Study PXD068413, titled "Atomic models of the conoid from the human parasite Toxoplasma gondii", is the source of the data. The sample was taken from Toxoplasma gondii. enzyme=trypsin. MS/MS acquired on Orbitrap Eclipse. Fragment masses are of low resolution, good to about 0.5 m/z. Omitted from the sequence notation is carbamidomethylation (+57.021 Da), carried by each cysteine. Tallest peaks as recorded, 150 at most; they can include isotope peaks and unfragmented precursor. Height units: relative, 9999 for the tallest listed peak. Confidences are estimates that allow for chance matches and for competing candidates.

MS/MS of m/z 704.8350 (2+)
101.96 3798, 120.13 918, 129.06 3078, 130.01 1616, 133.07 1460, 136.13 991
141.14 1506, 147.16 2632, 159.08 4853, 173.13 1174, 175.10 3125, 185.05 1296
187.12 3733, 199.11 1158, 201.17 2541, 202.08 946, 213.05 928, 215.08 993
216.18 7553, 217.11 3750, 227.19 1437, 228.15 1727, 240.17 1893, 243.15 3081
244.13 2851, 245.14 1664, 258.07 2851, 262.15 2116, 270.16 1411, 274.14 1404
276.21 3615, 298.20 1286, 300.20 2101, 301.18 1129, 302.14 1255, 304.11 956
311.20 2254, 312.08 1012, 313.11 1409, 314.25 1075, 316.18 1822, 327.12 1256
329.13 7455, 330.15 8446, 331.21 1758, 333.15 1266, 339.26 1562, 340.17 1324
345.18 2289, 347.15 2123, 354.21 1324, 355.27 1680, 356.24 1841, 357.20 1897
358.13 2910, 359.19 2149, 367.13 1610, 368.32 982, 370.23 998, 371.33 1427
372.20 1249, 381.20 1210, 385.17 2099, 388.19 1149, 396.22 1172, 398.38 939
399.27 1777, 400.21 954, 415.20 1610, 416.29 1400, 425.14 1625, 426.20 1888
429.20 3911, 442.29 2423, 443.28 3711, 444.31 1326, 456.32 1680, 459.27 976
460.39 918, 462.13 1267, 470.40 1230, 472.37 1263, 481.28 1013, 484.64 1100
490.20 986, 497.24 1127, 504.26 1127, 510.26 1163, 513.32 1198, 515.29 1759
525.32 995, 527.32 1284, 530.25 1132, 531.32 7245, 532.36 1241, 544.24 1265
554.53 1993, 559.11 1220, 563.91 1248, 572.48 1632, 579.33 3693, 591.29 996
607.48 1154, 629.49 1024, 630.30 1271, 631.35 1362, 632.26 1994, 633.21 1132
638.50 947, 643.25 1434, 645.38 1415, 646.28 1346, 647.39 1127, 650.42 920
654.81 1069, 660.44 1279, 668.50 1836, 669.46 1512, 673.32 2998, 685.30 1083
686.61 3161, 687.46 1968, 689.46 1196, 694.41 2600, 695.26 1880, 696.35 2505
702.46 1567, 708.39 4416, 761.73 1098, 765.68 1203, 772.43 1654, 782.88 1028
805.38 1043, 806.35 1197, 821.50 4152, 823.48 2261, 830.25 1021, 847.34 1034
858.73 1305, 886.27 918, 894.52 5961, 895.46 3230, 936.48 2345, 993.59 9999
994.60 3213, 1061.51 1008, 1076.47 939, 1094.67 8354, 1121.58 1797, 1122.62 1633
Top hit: ASEGAVAEYPTGEK, probability 99%
Formula: C60H93N15O24; Calculated mass: 1407.6518 Da; Mass error: +2.6 ppm; Share of listed intensity explained: 22%; From protein: Uncharacterized protein (TGME49_215710, S8EVP9); Residues: 414-427; Taxon: Toxoplasma gondii
Peak annotations: 993.59 y9, 531.32 y5, 894.52 y8, 159.08 b2, 276.21 y2, 895.46 y8 isotope, 994.60 y9 isotope, 129.06 y1-H2O, 147.16 y1, 694.41 y6, 345.18 b4, 823.48 y7, 316.18 y3-NH3, 1121.58 y11, 515.29 b6, 141.14 b2-H2O, 270.16 b3-H2O, 333.15 y3, 532.36 y5 isotope, 513.32 y5-H2O, 388.19 a5, 497.24 b6-H2O, 136.13 immonium Y, 1076.47 b11